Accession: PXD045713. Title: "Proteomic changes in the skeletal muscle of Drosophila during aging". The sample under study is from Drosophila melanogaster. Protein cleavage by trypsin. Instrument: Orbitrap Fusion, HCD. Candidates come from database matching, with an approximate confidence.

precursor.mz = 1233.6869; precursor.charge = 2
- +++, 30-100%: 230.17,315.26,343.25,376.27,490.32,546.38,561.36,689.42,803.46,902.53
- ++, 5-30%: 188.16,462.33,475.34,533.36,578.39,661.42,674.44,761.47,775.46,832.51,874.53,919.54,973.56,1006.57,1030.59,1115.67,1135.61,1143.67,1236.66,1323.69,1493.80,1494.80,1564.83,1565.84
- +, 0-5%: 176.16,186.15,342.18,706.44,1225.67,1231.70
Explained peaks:
376.27 y1
475.34 y2
546.38 y3
674.44 y4
761.47 y5
832.51 y6
919.54 y7
1006.57 y8
1135.61 y9
1236.66 y10
1323.69 y11
1493.80 y13
1564.83 y14
343.25 b1
490.32 b2
561.36 b3
689.42 b4
803.46 b5
902.53 b6
973.56 b7
1030.59 b8
1143.67 b9
315.26 a1
462.33 a2
533.36 a3
661.42 a4
775.46 a5
874.53 a6
1115.67 a9
342.18 internal QNV
230.17 whole tag
1494.80 y13 M+1
1565.84 y14 M+1
Ranked matches: {"(tmt)-IFAQNVAGLSTESSASQAVK(tmt)": 0.99}
Molecular formula: C102[13C]8H182N26[15N]2O35 | Matched intensity: 96% | Cleavages seen: 19 of 19 | Protein match: Bent, isoform F (bt, D1YSG0) | Protein positions: 7619-7638 | Neutral mass: 2465.359 Da | Stretches of unproven order: none